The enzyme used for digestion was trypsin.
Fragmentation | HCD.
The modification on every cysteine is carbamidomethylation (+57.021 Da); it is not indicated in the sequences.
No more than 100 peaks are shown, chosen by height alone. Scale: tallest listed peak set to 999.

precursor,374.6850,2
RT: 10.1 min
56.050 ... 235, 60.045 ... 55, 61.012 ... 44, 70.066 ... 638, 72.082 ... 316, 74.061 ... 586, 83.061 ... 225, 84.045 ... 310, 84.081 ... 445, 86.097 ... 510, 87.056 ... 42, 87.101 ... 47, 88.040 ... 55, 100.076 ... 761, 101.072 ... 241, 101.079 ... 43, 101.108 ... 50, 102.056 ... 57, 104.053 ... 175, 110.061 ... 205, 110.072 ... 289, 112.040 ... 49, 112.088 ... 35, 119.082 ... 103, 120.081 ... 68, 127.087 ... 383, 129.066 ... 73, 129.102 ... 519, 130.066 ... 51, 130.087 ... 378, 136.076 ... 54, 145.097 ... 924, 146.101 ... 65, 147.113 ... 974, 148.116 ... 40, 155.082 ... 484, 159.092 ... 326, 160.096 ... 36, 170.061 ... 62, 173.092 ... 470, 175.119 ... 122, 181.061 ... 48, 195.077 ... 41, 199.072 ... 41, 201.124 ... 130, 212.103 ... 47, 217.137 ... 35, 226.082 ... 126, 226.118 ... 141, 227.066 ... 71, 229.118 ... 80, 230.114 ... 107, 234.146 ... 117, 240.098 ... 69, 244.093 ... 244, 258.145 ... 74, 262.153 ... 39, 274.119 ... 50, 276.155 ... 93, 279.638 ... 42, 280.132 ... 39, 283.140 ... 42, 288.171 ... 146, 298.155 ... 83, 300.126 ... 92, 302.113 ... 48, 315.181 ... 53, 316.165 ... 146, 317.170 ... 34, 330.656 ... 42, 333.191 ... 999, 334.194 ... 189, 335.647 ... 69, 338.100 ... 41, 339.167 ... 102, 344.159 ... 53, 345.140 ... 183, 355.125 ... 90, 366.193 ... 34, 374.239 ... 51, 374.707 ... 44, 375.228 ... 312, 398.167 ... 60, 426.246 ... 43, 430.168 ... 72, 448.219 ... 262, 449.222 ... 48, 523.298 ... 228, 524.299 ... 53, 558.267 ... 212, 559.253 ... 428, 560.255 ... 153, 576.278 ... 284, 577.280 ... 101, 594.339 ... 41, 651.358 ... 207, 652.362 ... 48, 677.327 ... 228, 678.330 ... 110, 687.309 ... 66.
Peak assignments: 147.113 = y_1+, 333.191 = y_2+, 576.278 = y_5+, 677.327 = y_6+, 339.167 = y_6++, 173.092 = b_2+, 230.114 = b_3+, 345.140 = b_4+, 129.102 = y_1-H2O+, 130.087 = y_1-NH3+, 315.181 = y_2-H2O+, 316.165 = y_2-NH3+, 558.267 = y_5-H2O+, 559.253 = y_5-NH3+, 279.638 = y_5-H2O++, 280.132 = y_5-NH3++, 330.656 = y_6-NH3++, 155.082 = b_2-H2O+, 212.103 = b_3-H2O+, 398.167 = b_5-H2O+, 145.097 = a_2+, 244.093 = int(GDA), 74.061 = T immonium, 84.081 = K-NH3 immonium, 88.040 = D immonium, 101.108 = K immonium, 159.092 = W immonium, 146.101 = a_2+ 13C, 148.116 = y_1+ 13C, 160.096 = W immonium 13C, 317.170 = y_2-NH3+ 13C, 334.194 = y_2+ 13C, 560.255 = y_5-NH3+ 13C, 577.280 = y_5+ 13C, 678.330 = y_6+ 13C
Assignment: ATGDAWK, probability 0.45; or ATGDWAK, probability 0.30
The peaks leave doubt about the order of one residue pair.
Neutral mass: 747.355 Da